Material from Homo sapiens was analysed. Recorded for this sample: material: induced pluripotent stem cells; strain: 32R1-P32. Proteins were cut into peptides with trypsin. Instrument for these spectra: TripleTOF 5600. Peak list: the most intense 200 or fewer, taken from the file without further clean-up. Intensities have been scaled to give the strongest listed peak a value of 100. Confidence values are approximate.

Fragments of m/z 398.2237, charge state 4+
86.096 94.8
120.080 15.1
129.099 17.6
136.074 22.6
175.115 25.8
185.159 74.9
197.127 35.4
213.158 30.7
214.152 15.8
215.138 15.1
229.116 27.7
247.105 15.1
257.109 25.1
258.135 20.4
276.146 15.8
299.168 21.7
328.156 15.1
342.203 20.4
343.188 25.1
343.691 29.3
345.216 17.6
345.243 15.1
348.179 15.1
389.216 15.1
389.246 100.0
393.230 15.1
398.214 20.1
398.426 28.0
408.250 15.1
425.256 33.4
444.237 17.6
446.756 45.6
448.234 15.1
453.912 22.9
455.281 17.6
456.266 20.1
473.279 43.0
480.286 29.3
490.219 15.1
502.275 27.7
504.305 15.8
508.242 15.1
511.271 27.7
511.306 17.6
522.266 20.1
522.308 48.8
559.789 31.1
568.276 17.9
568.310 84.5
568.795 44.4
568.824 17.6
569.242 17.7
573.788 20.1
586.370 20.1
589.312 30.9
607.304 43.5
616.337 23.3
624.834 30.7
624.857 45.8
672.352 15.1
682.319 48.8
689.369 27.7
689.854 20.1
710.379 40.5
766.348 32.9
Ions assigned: 175.115 is y(1); 425.256 is y(3); 522.308 is y(4); 389.246 is y(6)^2; 446.756 is y(7)^2; 511.271 is y(8)^2; 568.310 is y(9)^2; 624.834 is y(10)^2; 689.369 is y(11)^2; 213.158 is b(2); 342.203 is b(3); 455.281 is b(4); 502.275 is y(8)-18^2; 559.789 is y(9)-17^2; 616.337 is y(10)-17^2; 86.096 is imm(L/I)
Peptide call: LVELNEDVRPHIR
Assignment confidence: 99%
PTMs: none
Species: Homo sapiens
Neutral mass: 1588.866 Da
Stretches of unproven order: L1-V2, V8-R9, H11-I12